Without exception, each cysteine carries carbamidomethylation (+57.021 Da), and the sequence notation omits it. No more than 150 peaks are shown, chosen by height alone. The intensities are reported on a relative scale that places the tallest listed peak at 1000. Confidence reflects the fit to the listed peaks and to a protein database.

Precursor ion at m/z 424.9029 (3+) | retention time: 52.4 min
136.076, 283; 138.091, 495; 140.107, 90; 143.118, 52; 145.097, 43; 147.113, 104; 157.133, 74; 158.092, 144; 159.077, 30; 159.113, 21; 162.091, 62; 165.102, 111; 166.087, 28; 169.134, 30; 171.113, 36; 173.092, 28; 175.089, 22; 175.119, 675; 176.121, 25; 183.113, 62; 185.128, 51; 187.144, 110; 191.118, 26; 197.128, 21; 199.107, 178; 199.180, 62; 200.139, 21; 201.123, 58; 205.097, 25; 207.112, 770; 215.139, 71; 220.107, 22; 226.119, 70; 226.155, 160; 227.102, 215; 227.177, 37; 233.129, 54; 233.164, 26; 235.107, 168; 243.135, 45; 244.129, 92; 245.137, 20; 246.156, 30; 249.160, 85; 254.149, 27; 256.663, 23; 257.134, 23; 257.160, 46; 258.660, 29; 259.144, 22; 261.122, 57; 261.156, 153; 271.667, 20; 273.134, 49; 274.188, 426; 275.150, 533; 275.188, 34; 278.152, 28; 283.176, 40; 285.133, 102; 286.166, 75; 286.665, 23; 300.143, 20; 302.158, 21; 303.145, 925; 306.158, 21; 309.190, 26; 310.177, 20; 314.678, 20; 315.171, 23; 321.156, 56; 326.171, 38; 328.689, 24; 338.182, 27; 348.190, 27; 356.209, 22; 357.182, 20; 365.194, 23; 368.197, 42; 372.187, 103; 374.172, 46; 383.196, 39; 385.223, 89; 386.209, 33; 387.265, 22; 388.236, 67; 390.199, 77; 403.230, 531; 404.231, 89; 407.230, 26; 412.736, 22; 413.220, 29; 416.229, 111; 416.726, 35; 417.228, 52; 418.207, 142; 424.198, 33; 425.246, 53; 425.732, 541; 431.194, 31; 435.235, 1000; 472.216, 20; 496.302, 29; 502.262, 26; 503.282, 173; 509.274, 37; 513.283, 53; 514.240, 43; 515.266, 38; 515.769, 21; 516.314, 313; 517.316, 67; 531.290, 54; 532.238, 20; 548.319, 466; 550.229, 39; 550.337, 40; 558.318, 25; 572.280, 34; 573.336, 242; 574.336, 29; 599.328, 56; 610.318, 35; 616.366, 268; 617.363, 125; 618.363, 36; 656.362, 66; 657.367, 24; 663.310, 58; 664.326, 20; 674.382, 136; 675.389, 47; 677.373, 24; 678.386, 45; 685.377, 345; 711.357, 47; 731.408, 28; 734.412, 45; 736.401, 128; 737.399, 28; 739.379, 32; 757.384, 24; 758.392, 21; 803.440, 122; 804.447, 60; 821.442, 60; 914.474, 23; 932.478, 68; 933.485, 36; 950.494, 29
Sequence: PKPEFGTIEVR (confidence 98%)
Molecular formula: C58H93N15O17
Calculated mass: 1271.6874 Da
Precursor mass error: -0.4 ppm
Source protein: Putative glutamate--cysteine ligase 2 (Rmet_3485, Q1LHL9)
Location: 229-239
Organism: Cupriavidus metallidurans
Neutral mass: 1271.687 Da
Order not shown by the fragments: P1-K2, G6-T7
Fragment matches: y1 +R 175.119, y2 +V 274.188, y3 +E 403.230, y4 +I 516.314, y4++ 258.660, y6 +GT 674.382, y7 +F 821.442, y8 +E 950.494, b2 +PK 226.155, b7 757.384, y1-NH3 158.092, y2-NH3 257.160, y3-H2O 385.223, y6-H2O++ 328.689, y7-H2O 803.440, y8-H2O 932.478, y9-H2O++ 515.266, b7-H2O 739.379, internal-PEF 374.172, internal-PEFG 431.194, internal-KPEF 502.262, internal-PEFGT 532.238, y1 13C 176.121, y2 13C 275.188, y3 13C 404.231, y9-H2O++ 13C 515.769, y4 13C 517.316, y6 13C 675.389, b7 13C 758.392, y7-H2O 13C 804.447, y8-H2O 13C 933.485

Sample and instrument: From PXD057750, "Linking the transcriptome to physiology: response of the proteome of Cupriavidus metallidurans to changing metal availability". Sample source (organism): Cupriavidus metallidurans CH34. Experimental condition: medium: Tris-buffered mineral salt medium with sodium gluconate. Proteins were proteolysed with trypsin. Acquired on Orbitrap Exploris 480 with HCD.